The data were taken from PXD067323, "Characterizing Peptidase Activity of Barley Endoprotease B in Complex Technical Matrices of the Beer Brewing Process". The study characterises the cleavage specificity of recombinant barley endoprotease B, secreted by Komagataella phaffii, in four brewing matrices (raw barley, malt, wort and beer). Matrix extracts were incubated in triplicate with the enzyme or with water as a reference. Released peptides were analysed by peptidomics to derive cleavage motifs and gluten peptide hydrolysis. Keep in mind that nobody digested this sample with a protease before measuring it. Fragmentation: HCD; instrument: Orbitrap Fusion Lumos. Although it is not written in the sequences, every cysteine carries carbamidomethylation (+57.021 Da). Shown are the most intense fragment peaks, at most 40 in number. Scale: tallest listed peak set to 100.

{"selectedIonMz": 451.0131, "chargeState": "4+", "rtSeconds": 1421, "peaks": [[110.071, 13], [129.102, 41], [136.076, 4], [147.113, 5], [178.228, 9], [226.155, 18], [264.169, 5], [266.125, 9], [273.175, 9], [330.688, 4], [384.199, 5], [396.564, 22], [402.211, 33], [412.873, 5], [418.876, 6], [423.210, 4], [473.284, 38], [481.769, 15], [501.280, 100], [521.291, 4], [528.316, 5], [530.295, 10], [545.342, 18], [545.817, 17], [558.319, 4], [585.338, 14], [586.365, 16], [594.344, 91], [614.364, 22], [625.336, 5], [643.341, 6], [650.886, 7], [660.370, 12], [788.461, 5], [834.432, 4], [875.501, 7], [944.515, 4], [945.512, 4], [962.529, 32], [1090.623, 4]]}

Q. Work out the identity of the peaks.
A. 147.113 y1 +K, 545.342 y4 +ERI, 273.175 y4^2, 660.370 y5 +D, 330.688 y5^2, 788.461 y6 +K, 875.501 y7 +S, 962.529 y8 +S, 481.769 y8^2, 1090.623 y9 +K, 545.817 y9^2, 594.344 y10^2 +P, 396.564 y10^3, 650.886 y11^2 +I, 402.211 b4, 501.280 b5 +V, 614.364 b6 +I, 129.102 y1-H2O, 528.316 y4-NH3, 264.169 y4-H2O^2, 643.341 y5-NH3, 944.515 y8-H2O, 945.512 y8-NH3, 585.338 y10-H2O^2, 384.199 b4-H2O, 473.284 a5, 586.365 a6, 226.155 internal-PK

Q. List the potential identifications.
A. RGTSVIPKSSKDERIK
Confidence: 0.99

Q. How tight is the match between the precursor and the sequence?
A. The calculated value is m/z 451.0127, and the resulting error is +0.9 ppm.